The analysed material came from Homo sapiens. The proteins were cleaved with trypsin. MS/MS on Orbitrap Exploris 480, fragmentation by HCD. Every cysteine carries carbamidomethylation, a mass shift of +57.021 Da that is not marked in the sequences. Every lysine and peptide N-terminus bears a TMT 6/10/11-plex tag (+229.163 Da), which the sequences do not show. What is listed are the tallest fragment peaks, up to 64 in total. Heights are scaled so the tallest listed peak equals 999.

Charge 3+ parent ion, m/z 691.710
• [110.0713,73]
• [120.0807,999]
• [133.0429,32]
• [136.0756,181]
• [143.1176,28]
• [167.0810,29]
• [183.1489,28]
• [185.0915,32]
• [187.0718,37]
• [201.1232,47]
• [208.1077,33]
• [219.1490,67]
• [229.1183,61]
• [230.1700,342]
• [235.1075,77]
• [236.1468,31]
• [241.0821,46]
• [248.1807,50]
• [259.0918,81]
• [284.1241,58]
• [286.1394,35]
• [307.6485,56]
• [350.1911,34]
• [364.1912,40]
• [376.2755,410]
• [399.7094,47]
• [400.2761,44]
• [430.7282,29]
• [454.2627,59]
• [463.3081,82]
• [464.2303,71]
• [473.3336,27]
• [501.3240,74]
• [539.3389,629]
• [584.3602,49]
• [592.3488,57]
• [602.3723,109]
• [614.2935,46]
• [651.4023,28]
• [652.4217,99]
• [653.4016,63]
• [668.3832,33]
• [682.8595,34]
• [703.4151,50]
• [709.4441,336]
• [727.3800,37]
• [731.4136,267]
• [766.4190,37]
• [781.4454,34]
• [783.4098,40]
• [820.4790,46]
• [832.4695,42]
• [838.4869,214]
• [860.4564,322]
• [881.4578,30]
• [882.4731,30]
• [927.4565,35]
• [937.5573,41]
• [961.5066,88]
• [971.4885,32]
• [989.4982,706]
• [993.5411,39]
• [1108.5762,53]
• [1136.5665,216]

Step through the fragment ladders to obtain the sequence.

The neutral mass is 2072.108 Da for the 3+ precursor at m/z 691.710.

Stepping through the y ions from the C-terminus, beginning from water plus a proton (19.018):
y1 376.2755: +357.2577 = K(+229.16)
y2 539.3389: +163.0634 = Y
y3 652.4217: +113.0828 = L/I
y4 709.4441: +57.0224 = G
y5 838.4869: +129.0428 = E
y6 937.5573: +99.0704 = V
Delta mass, final y ion to intact peptide (MH+): 1135.56 = an unresolved gap

b ladder (N-terminus first), start = proton (1.007):
b2 400.2761: +399.2688 = a gap, perhaps A + V, or G + L/I, after taking off the terminal +229.16
b3 501.3240: +101.0479 = T
b4 602.3723: +101.0483 = T
b5 731.4136: +129.0413 = E
b6 860.4564: +129.0428 = E
b7 989.4982: +129.0418 = E
b8 1136.5665: +147.0683 = F

From these steps alone: <399.2688>TTEEEFVEGLYK. L = Leu or Ile.

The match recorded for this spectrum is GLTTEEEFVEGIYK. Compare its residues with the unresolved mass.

[+229.1629]-GL accounts for the 399.2688 gap (calc. 399.268).
Peptide mass: 2072.108 Da (calculated).

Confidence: very high
Peak identities:
  120.0807 imm. F
  136.0756 imm. Y
  187.0718 int. EG
  201.1232 int. VE-CO
  229.1183 int. VE
  230.1700 cleaved tag
  241.0821 int. EE-H2O
  259.0918 int. EE
  286.1394 int. VEG
  376.2755 y1+
  400.2761 b2+
  501.3240 b3+
  539.3389 y2+
  584.3602 b4-H2O+
  602.3723 b4+
  652.4217 y3+
  703.4151 a5+
  709.4441 y4+
  727.3800 y10-H2O++
  731.4136 b5+
  820.4790 y5-H2O+
  838.4869 y5+
  860.4564 b6+
  937.5573 y6+
  961.5066 a7+
  971.4885 b7-H2O+
  989.4982 b7+
  1108.5762 a8+
  1136.5665 b8+